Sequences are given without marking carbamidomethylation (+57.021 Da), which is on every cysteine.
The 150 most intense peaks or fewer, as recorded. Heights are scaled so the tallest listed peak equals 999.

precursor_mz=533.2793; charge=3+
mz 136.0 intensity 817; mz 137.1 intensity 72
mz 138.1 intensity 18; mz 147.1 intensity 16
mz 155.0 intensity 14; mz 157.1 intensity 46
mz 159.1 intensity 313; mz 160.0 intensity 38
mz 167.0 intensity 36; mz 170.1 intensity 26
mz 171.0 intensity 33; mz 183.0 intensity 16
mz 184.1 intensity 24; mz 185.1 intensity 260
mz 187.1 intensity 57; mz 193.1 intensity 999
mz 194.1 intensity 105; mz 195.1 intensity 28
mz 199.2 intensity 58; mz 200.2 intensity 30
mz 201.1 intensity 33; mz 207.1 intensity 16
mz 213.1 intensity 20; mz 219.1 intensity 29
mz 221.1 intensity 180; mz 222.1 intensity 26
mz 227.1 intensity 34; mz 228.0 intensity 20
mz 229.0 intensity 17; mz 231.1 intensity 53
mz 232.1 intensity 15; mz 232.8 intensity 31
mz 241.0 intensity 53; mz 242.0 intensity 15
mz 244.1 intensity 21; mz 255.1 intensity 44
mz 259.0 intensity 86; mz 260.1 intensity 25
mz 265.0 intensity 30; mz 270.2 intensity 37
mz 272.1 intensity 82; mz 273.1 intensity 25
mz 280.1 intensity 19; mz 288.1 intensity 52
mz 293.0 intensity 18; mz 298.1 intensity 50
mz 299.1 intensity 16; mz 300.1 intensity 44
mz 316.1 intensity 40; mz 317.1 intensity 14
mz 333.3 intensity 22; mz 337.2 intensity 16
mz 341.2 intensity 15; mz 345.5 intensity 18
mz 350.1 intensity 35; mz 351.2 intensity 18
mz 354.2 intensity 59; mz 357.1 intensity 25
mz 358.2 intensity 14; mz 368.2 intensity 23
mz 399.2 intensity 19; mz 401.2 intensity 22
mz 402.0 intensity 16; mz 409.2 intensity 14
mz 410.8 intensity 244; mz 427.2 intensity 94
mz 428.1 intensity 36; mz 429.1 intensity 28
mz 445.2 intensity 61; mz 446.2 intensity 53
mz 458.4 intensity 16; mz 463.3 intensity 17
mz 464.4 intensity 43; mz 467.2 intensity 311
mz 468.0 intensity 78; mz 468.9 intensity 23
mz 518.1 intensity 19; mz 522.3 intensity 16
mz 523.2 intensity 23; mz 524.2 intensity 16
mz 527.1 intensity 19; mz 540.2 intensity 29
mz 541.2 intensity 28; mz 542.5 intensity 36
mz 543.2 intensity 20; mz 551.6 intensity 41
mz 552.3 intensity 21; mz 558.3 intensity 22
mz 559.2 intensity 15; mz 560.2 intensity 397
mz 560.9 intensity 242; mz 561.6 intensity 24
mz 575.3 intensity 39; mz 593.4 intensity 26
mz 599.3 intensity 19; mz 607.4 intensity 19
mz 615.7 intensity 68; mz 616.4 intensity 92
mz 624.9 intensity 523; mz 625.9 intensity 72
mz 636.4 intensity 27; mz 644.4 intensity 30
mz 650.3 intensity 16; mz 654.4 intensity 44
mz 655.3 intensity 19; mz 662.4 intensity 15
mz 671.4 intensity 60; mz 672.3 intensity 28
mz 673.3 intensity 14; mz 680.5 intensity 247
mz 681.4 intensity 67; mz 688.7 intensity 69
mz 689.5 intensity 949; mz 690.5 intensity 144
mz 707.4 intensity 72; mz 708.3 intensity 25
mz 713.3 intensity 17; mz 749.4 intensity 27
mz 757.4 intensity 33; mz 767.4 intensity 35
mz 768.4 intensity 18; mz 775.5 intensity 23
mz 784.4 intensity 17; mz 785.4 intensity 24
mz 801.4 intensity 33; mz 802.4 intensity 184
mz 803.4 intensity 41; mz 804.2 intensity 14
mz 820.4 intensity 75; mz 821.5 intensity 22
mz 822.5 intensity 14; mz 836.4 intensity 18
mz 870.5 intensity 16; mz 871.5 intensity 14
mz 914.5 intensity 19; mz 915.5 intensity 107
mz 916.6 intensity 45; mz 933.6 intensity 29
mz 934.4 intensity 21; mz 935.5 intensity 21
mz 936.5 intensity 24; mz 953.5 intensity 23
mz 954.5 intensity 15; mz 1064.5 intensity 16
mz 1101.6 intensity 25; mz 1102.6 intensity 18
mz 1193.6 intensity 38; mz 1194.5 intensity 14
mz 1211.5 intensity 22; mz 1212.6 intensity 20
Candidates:
1. GYEEWLLNEIR[+10.0083]R[+10.0083] | 99%
Modifications: a heavy SILAC label on R11 and a heavy SILAC label on R12
Calculated monoisotopic mass: 1596.8163 Da
Precursor error: -0.2 ppm
Backbone bonds with an ion: 8 of 11
Observed mass: 1596.816 Da
Order not shown by the fragments: G1-Y2, L7-N8, I10-R11
Assignments: 136.0 imm. Y, 159.1 imm. W, 185.1 y1, 193.1 a2, 221.1 b2, 350.1 b3, 410.8 y6++, 464.4 y3, 467.2 y7++, 560.2 y8++, 593.4 y4, 624.9 y9++, 680.5 y10-H2O++, 689.5 y10++, 802.4 y6-H2O, 803.4 y6-H2O isotope, 820.4 y6, 821.5 y6 isotope, 915.5 y7-H2O, 916.6 y7-H2O isotope, 933.6 y7, 934.4 y7 isotope

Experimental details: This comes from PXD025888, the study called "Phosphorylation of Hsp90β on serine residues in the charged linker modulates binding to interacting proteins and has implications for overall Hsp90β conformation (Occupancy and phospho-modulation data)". The sample was sourced from Homo sapiens. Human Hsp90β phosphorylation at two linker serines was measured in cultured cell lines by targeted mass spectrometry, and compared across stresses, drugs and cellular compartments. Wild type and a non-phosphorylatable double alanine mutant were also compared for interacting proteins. Which instrument? Orbitrap Fusion. Fragment masses are of low resolution, good to about 0.5 m/z.